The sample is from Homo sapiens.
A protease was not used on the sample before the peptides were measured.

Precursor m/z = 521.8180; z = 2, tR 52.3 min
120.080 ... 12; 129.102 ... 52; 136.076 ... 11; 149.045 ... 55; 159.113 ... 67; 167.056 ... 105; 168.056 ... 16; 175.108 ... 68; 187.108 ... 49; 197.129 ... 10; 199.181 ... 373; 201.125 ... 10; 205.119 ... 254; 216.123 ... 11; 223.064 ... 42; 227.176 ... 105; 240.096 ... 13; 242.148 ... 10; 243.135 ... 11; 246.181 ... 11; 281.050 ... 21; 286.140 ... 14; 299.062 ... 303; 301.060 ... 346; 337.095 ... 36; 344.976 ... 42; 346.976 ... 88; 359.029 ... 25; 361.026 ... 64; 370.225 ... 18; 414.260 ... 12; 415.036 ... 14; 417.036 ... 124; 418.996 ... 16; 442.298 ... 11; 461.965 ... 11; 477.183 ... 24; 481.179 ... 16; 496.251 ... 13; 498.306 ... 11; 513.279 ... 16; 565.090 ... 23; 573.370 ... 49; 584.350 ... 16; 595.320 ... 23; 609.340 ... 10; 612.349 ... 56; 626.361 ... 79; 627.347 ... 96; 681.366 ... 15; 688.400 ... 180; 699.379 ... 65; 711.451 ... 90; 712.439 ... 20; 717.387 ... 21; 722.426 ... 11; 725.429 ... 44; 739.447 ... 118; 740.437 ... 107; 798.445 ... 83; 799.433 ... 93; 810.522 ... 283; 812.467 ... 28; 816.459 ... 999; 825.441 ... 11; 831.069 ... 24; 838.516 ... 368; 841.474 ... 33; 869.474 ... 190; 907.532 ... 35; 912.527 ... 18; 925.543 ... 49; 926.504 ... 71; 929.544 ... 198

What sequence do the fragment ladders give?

Taking the precursor at m/z 521.8180 with its charge of 2+, we get a neutral mass of 1041.621 Da.

y series, C-terminal residue first, counted from water plus a proton (19.018):
y2 205.119: +186.101 = possibly S + V (order not shown)
y? 573.370: +368.251 = residues left unassigned
y? 688.400: +115.030 = D
y? 816.459: +128.059 = Q
y? 929.544: +113.085 = L/I
Last y ion to whole peptide (MH+): 113.08 = L/I

Reading the b ions from the N-terminus, with a proton (1.007) as the start:
b2 227.176: +226.169 = tentatively L/I + L/I
b? 626.361: +399.185 = residues left unassigned
b? 739.447: +113.086 = L/I
b? 838.516: +99.069 = V
b? 925.543: +87.027 = S
Interval from the last b ion to the full peptide (MH+ less H2O): 99.08 = V

b 626.361 plus y 573.370 differs from the neutral mass plus two protons by 156.10 = R

Spectrum assigned to LLQDRLVSV (calc. 1041.618 Da). Caveat: nothing in these steps tells L from I.

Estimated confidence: 99%
Fragment annotation: 205.12 = y2+; 573.37 = y5+; 688.40 = y6+; 816.46 = y7+; 929.54 = y8+; 227.18 = b2+; 626.36 = b5+; 739.45 = b6+; 370.23 = b6++; 838.52 = b7+; 925.54 = b8+; 187.11 = y2-H2O+; 798.45 = y7-H2O+; 799.43 = y7-NH3+; 609.34 = b5-NH3+; 722.43 = b6-NH3+; 907.53 = b8-H2O+; 199.18 = a2+; 711.45 = a6+; 810.52 = a7+; 242.15 = int(LQ); 513.28 = int(LQDR)